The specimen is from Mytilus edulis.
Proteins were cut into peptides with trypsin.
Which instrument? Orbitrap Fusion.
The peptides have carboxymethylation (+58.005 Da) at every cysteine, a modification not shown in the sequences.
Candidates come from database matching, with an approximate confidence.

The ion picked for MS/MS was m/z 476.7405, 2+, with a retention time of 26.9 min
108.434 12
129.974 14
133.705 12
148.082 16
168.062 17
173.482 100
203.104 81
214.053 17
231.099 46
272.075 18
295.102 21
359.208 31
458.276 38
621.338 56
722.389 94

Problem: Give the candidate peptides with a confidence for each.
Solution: TETYVSPR (firm)

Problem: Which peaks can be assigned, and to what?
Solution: 722.39 (y6), 203.10 (a2), 621.34 (y5), 231.10 (b2), 458.28 (y4), 359.21 (y3)